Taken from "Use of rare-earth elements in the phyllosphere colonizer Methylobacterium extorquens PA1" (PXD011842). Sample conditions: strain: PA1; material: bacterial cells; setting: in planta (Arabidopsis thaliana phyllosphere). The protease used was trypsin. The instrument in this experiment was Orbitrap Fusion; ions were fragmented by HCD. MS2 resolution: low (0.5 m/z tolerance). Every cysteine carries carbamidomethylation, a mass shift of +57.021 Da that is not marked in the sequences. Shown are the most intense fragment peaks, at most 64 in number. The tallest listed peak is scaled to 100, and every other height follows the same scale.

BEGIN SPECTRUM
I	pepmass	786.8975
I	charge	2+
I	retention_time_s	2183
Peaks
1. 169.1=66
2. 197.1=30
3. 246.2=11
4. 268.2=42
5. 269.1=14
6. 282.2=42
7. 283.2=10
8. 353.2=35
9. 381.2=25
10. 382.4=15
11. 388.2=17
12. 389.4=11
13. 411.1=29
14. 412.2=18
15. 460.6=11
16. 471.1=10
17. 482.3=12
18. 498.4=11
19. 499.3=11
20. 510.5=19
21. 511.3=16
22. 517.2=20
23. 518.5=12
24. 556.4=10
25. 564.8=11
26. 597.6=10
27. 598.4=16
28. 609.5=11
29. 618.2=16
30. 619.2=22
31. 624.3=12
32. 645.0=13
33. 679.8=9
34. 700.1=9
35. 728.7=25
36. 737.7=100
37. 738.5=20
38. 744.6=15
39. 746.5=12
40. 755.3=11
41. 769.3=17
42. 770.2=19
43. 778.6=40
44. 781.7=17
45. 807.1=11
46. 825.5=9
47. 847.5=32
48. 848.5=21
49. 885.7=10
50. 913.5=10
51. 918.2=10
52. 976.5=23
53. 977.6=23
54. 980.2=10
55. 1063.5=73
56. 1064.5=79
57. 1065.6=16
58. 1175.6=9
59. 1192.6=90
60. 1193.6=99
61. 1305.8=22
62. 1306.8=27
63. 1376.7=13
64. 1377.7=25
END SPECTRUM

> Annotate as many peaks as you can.
mz,ion
246.2,y2+
388.2,y4+
517.2,y5+
618.2,y6+
746.5,y7+
847.5,y8+
976.5,y9+
1063.5,y10+
1192.6,y11+
1305.8,y12+
1376.7,y13+
737.7,y14++
197.1,b2+
268.2,b3+
381.2,b4+
510.5,b5+
169.1,a2+
353.2,a4+
482.3,a5+
848.5,y8+ M+1

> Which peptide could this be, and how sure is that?
VPAIESETQTEAAAR (99%)

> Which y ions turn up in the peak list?
y2, y4, y5, y6, y7, y8, y9, y10, y11, y12, y13 and y14.

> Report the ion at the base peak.
The ion y14++ accounts for m/z 737.7: the last 14 residues (PAIESETQTEAAAR), charge 2+.

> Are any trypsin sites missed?
Count: 0.

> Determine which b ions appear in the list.
b2, b3, b4 and b5.